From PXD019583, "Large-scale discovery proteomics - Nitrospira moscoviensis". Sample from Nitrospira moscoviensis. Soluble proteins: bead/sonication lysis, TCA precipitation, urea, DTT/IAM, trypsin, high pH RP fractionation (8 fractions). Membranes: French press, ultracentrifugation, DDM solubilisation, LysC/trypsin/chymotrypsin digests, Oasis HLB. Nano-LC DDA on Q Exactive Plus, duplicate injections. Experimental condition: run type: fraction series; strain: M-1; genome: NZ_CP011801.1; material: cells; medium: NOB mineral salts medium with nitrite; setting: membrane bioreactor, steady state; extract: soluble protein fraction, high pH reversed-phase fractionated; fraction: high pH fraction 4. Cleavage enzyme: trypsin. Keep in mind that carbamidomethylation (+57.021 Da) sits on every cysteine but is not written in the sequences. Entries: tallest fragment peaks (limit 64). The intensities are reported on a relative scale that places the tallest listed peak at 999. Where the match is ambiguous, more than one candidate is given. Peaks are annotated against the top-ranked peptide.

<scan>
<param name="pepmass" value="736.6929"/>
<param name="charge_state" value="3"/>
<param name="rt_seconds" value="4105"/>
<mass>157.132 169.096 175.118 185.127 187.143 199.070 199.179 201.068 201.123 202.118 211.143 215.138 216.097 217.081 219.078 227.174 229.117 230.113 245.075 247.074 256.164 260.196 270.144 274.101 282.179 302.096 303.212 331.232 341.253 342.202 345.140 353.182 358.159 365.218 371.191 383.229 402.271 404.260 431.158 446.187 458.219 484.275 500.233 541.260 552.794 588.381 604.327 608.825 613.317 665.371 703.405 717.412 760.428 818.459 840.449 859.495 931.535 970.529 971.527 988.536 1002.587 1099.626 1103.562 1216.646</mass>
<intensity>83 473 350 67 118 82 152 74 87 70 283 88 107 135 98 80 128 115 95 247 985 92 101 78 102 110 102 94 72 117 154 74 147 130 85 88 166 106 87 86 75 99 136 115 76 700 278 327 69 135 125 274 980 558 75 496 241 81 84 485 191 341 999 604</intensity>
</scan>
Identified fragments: 260.196: y2; 331.232: y3; 402.271: y4; 604.327: y6; 717.412: y7; 818.459: y8; 931.535: y9; 1002.587: y10; 1099.626: y11; 247.074: b2; 431.158: b4-H2O; 219.078: a2
Best hit: MDTTNTDTQTPAITLSDAALK [firm, 99%]
PTMs: none
Elemental formula: C91H154N24O37S
Theoretical neutral mass: 2207.0627 Da
Cleavages seen: 10 of 20
From protein: FeS cluster assembly protein (iscA, A0A0K2GJ83)
Protein positions: 1-21
Probably mixed in: AAILDEVGDALTKR, 2+, precursor 736.41. Ions: 175.118: y1; 256.164: b3; 303.212: y2; 404.260: y3; 484.275: b5; 588.381: y5; 613.317: b6; 703.405: y6; 760.428: y7; 859.495: y8; 988.536: y9; 1103.562: y10; 1216.646: y11